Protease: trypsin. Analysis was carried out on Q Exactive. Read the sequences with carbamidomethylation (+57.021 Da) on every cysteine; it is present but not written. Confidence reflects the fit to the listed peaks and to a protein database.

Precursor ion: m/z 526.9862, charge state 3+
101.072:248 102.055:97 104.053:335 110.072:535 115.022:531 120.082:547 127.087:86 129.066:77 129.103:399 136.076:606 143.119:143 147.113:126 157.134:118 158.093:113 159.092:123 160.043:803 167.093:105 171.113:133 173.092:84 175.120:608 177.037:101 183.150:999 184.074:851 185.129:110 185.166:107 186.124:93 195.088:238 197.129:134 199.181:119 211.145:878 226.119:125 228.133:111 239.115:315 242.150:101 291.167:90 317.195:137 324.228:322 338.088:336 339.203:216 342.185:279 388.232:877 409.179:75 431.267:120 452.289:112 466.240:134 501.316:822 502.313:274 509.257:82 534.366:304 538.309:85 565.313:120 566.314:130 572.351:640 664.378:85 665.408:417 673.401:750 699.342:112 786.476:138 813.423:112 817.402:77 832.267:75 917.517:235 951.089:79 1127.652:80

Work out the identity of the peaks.
  175.120 y1 +R
  317.195 y3 +AA
  388.232 y4 +A
  501.316 y5 +I
  572.351 y6 +A
  673.401 y7 +T
  786.476 y8 +L
  917.517 y9 +M
  1127.652 y11 +PL
  129.066 b2 +GA
  226.119 b3 +P
  339.203 b4 +I
  452.289 b5 +I
  158.093 y1-17
  101.072 a2
  324.228 int(PII)
  342.185 int(PLM)
  534.366 int(PIIPL)
  665.408 int(PIIPLM)
  104.053 imm M

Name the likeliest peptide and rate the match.
GAPIIPLMLTAIAAAR
Confidence: 99%
Not ruled out: n/a